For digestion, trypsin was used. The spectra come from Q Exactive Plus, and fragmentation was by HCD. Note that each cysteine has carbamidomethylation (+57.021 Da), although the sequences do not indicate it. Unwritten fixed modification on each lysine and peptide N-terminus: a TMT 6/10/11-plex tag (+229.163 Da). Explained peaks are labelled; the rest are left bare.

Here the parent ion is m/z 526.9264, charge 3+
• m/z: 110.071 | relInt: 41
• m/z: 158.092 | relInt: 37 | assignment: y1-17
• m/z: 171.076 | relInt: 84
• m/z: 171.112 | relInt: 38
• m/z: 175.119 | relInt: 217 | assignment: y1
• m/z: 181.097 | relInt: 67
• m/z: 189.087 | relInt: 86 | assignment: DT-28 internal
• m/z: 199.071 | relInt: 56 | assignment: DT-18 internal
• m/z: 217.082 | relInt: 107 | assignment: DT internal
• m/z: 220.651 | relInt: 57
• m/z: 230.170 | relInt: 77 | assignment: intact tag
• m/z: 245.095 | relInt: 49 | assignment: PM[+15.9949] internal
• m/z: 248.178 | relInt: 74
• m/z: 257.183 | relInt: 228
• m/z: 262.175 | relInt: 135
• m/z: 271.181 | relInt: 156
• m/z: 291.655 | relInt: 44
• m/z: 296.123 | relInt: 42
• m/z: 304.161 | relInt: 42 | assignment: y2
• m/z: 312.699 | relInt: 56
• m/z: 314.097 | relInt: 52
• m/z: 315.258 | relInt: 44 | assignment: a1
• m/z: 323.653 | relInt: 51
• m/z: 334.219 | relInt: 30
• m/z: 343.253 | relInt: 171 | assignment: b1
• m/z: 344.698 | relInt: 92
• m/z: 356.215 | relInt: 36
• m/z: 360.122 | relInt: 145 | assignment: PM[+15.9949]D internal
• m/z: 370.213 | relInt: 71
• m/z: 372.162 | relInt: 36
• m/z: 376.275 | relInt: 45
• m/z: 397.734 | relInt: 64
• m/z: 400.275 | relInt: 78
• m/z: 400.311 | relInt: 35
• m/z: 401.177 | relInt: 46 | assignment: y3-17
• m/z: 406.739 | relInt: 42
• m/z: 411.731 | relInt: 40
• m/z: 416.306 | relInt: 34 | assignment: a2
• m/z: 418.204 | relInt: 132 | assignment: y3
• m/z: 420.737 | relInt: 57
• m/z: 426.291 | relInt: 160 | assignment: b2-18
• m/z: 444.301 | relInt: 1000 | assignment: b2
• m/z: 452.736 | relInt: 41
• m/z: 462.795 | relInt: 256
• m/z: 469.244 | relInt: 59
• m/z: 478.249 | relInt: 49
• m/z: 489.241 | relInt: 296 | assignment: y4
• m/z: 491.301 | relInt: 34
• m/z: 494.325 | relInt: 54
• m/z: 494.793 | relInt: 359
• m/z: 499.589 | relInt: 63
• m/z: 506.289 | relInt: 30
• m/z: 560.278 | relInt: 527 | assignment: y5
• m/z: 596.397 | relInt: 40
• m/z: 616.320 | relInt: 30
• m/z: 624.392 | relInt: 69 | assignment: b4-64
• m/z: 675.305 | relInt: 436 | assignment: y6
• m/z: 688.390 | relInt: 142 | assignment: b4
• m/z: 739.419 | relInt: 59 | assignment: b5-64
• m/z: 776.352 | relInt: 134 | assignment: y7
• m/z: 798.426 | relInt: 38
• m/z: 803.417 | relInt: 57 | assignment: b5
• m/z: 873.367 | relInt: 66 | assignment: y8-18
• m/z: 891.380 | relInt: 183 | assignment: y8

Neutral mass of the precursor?
Result 1577.757 Da; calc: (m/z − 1.00728) × 3.

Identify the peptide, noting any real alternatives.
1) ITPM[+15.9949]DTDAANER, probability 99%